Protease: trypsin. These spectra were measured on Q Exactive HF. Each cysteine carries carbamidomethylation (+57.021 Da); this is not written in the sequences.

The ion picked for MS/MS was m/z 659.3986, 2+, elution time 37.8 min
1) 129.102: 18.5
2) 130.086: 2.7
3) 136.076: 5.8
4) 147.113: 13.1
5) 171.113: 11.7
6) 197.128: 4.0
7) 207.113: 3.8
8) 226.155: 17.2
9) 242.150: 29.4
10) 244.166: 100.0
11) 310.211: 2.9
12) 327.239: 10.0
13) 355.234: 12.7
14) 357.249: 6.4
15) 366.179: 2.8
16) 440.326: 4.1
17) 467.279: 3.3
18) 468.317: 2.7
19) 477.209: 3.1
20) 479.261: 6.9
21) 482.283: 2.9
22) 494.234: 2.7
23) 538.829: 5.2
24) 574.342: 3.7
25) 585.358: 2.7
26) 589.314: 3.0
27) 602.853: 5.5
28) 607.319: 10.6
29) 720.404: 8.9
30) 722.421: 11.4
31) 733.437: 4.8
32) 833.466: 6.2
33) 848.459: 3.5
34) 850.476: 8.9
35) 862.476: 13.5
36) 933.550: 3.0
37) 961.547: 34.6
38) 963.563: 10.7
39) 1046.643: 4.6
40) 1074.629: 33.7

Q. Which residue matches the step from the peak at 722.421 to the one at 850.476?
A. Spacing 128.055 -> glutamine (Q), residue mass 128.059.

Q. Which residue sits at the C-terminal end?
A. That is lysine (K).

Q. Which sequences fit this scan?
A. LGALLQHEVIPK 98%

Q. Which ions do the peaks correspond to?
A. [(244.166, "y2"), (961.547, "b9"), (1074.629, "b10"), (242.150, "b3"), (129.102, "y1-H2O"), (226.155, "y2-H2O"), (862.476, "b8"), (147.113, "y1"), (355.234, "b4"), (171.113, "b2"), (722.421, "y6"), (963.563, "y8"), (327.239, "a4"), (850.476, "y7"), (479.261, "internal HEVI"), (357.249, "y3"), (602.853, "y11++"), (538.829, "y9++"), (733.437, "b7"), (440.326, "a5"), (574.342, "y10++"), (933.550, "a9"), (482.283, "y8++"), (310.211, "internal VIP"), (366.179, "internal HEV"), (494.234, "internal QHEV"), (130.086, "y1-NH3"), (585.358, "y5"), (468.317, "b5")]

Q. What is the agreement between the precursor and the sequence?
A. Error +0.8 ppm vs. calculated m/z 659.3981.

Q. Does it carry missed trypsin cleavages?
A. Missed cleavages: none.